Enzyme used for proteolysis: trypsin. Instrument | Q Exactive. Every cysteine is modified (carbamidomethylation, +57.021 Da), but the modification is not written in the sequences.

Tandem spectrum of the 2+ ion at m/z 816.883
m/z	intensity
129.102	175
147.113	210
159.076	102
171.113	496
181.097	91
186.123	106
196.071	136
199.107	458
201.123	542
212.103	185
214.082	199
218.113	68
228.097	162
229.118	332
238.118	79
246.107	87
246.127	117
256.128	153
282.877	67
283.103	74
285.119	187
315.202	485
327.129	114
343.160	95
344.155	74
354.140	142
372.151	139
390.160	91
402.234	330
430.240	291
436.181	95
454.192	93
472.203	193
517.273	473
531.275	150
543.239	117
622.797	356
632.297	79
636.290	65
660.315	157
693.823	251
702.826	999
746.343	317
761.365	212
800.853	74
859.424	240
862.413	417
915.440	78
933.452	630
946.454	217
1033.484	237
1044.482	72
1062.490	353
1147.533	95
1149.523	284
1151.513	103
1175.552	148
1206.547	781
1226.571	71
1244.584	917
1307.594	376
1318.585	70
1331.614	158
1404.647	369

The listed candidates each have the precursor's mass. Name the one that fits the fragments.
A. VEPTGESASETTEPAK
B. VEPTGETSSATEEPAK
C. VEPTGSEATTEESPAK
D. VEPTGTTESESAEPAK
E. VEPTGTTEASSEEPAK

Choose C, VEPTGSEATTEESPAK. Matched ions (b and y): 11 for A, 9 for B, 15 for C, 9 for D and 10 for E.

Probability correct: 99%
Ion assignments: 147.113 y1 | 315.202 y3 | 402.234 y4 | 531.275 y5 | 660.315 y6 | 761.365 y7 | 862.413 y8 | 933.452 y9 | 1062.490 y10 | 1149.523 y11 | 1206.547 y12 | 1307.594 y13 | 1404.647 y14 | 702.826 y14++ | 229.118 b2 | 129.102 y1-H2O | 915.440 y9-H2O | 1044.482 y10-H2O | 693.823 y14-H2O++ | 201.123 a2 | 159.076 internal-TG | 171.113 internal-PT-CO | 181.097 internal-PT-H2O | 199.107 internal-PT | 228.097 internal-TGS-H2O | 238.118 internal-PTG-H2O | 246.107 internal-TGS | 256.128 internal-PTG | 343.160 internal-PTGS | 472.203 internal-PTGSE | 543.239 internal-PTGSEA